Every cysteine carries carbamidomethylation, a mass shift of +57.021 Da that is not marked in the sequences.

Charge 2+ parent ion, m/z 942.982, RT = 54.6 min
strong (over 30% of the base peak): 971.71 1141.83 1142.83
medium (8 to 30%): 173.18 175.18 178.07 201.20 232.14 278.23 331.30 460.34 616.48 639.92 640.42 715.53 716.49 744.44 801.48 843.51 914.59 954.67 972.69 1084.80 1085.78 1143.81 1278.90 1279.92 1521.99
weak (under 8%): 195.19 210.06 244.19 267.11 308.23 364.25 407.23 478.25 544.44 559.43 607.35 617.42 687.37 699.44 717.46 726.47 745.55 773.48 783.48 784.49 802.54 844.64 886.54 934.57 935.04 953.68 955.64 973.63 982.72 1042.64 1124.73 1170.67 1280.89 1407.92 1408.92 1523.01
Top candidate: SIYNEHGIQQVGVEVGR - confident, 99%
Molecular formula: C81H129N25O27; Calculated mass: 1883.9490 Da; Matched intensity: 82%; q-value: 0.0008; Order taken from the database: S1-I2, V13-E14
Matched peaks:
173.18  a2
175.18  y1
201.20  b2
232.14  y2
331.30  y3
364.25  b3
460.34  y4 or b4-H2O
478.25  b4
559.43  y5
607.35  b5
616.48  y6
617.42  y6 isotope
639.92  y12++
715.53  y7
716.49  a6
726.47  b6-H2O
744.44  b6
745.55  b6 isotope
773.48  a7
783.48  b7-H2O
784.49  b7-NH3
801.48  b7
802.54  b7 isotope
843.51  y8
844.64  y8 isotope
886.54  a8
914.59  b8
953.68  y9-H2O
954.67  y9-NH3
955.64  y9-NH3 isotope
971.71  y9
972.69  y9 isotope
1042.64  b9
1084.80  y10
1085.78  y10 isotope
1124.73  y11-NH3
1141.83  y11
1142.83  y11 isotope
1170.67  b10
1278.90  y12
1279.92  y12 isotope
1521.99  y14
1523.01  y14 isotope

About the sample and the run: Proteins were proteolysed with trypsin. Note that fragmentation was by HCD. The fragment scans are low resolution (about ±0.5 m/z).